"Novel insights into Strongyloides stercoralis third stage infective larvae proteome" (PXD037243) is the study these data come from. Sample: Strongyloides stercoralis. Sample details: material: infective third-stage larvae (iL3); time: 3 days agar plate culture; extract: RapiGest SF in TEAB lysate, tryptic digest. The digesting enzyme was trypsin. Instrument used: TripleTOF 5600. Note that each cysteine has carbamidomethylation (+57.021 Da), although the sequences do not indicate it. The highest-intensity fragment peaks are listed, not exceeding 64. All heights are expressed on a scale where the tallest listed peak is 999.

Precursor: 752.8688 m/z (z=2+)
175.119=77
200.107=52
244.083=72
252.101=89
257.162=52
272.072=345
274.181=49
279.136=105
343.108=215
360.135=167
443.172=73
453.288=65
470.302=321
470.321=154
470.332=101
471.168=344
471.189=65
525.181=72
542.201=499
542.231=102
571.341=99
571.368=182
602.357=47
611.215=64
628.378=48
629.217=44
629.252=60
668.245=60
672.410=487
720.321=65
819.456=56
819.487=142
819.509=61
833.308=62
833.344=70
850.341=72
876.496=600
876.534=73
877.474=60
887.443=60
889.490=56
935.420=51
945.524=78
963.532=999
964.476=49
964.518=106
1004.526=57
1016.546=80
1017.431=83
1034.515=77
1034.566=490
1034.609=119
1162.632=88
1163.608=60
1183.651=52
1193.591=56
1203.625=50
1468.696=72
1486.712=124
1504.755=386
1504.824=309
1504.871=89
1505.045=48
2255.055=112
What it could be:
  [Gln->pyro-Glu]-QCAQASGFTTPVVR: very high
Modifications: cyclisation to pyroglutamate on the N-terminus | Calculated monoisotopic mass: 1503.7140 Da | Precursor mass error: +6.0 ppm | Bond coverage: 9 of 13 | Residues the ladder does not order: Q1-C2, P11-V13
What each peak is:
- y1, 175.119
- y2-NH3, 257.162
- b2, 272.072
- b3, 343.108
- internal-CAQ, 360.135
- a4, 443.172
- y4-NH3, 453.288
- y4, 470.302
- b4, 471.168
- b5-NH3, 525.181
- b5, 542.201
- b6-H2O, 611.215
- b7-H2O, 668.245
- y6, 672.410
- y7, 819.487
- b8, 833.308
- y8, 876.496
- y9-H2O, 945.524
- y9, 963.532
- y10-H2O, 1016.546
- y10, 1034.566
- y11, 1162.632